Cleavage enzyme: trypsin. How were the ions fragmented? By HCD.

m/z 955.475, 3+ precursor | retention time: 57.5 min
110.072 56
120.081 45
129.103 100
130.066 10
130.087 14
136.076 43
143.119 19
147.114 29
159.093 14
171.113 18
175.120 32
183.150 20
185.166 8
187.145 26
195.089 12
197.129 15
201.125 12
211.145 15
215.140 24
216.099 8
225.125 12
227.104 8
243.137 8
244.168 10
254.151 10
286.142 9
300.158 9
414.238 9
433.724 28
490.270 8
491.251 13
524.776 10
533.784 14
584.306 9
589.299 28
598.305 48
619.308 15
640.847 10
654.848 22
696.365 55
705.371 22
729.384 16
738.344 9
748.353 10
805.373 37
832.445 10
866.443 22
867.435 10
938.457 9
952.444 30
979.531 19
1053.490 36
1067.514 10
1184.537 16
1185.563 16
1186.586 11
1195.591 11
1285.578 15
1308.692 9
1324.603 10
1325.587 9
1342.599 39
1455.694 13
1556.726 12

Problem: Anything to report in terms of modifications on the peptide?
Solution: No modifications to list.

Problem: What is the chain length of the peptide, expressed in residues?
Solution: Its length is 26 residues.

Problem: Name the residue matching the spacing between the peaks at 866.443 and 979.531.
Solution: Taking the difference yields 113.088, in agreement with leucine or isoleucine (L/I), residue mass 113.084.

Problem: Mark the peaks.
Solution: 147.11 y1+, 491.25 y4+, 619.31 y5+, 748.35 y6+, 805.37 y7+, 952.44 y8+, 1053.49 y9+, 1184.54 y10+, 1285.58 y11+, 1342.60 y12+, 1455.69 y13+, 1556.73 y14+, 414.24 b4+, 729.38 b7+, 866.44 b8+, 433.72 b8++, 979.53 b9+, 490.27 b9++, 533.78 b10++, 1195.59 b11+, 598.31 b11++, 1308.69 b12+, 654.85 b12++, 705.37 b13++, 129.10 y1-H2O+, 130.09 y1-NH3+, 130.07 y2-NH3++, 1324.60 y12-H2O+, 1325.59 y12-NH3+, 524.78 b10-H2O++, 589.30 b11-H2O++, 696.37 b13-H2O++, 832.45 b16-NH3++, 143.12 internal LG-CO, 171.11 internal LG, 187.15 internal IT-CO, 197.13 internal IT-H2O, 201.13 internal IS, 215.14 internal IT, 216.10 internal NT, 225.13 internal EI-H2O, 243.14 internal EI, 286.14 internal LGD, 110.07 immonium H, 120.08 immonium F

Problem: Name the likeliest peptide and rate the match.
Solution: KLGDSDLHISEITIGTMTFGEQNTEK (0.99)

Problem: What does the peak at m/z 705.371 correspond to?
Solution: m/z: 705.371 | Ion: b13++ | Description: the first 13 residues (KLGDSDLHISEIT), charge 2+

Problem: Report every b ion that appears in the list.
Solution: b4, b7, b8, b9, b10, b11, b12 and b13.